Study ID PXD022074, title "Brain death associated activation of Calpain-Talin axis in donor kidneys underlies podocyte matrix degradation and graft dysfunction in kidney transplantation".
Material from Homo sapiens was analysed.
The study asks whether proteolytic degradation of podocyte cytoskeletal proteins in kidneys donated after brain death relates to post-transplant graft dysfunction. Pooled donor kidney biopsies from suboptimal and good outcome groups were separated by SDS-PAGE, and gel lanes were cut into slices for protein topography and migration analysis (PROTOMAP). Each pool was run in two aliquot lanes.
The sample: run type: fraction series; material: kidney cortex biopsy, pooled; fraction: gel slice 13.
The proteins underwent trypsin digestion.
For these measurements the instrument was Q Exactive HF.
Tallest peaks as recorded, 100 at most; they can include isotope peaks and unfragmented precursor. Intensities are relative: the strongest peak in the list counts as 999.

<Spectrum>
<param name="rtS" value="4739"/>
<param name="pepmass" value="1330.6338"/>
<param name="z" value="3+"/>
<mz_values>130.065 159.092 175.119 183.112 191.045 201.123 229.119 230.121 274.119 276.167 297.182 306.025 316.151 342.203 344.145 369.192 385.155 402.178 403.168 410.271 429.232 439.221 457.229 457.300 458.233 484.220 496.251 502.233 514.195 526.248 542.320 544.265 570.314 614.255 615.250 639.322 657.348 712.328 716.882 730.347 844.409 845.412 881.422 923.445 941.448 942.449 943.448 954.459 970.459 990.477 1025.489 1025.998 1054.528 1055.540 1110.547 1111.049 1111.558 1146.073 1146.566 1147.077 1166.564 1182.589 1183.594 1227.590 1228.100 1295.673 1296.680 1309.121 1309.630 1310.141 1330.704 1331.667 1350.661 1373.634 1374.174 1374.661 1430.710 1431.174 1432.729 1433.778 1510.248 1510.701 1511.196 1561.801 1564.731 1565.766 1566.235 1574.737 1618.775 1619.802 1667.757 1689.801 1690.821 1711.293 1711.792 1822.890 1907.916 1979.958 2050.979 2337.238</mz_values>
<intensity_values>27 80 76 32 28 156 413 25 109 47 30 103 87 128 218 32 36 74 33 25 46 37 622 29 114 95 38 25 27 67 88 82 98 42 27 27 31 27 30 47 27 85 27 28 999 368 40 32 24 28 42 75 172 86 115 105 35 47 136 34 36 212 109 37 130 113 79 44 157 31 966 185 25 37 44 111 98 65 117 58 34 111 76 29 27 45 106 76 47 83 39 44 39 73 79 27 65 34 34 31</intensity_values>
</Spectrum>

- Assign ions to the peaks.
  159.092: imm W, 175.119: y1, 201.123: a2, 229.119: b2, 230.121: b2 isotope, 274.119: int. SW, 276.167: y2, 316.151: int. DIS, 342.203: b3, 344.145: int. DID, 385.155: int. C(cam)LE-H2O, 402.178: int. SWQ, 403.168: int. C(cam)LE, 429.232: a4, 439.221: y3, 457.229: b4, 458.233: b4 isotope, 496.251: y4, 502.233: int. DISW, 542.320: a5, 570.314: b5, 639.322: b6-H2O, 657.348: b6, 712.328: y6-H2O, 716.882: y13 2+, 730.347: y6, 844.409: y8, 845.412: y16 2+, 923.445: y9-H2O, 941.448: y9, 942.449: y9 isotope, 943.448: y9 2nd isotope, 954.459: y18 2+, 1025.489: y20 2+, 1025.998: y20 2+ isotope, 1054.528: y10, 1055.540: y10 isotope, 1110.547: y22 2+, 1111.049: y22 2+ isotope, 1111.558: y22 2+ 2nd isotope, 1146.073: y23 2+, 1182.589: y11, 1183.594: y11 isotope, 1227.590: y24 2+, 1295.673: y12, 1296.680: y12 isotope, 1309.121: y25 2+, 1373.634: b11, 1432.729: y13, 1561.801: y14, 1564.731: b28-H2O 2+, 1618.775: y15, 1689.801: y16, 1907.916: y18

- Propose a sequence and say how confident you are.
  LDIDISWQC(cam)LEYYAGLAASMAGEHIQLPGGSFGYTR
Assignment confidence: confident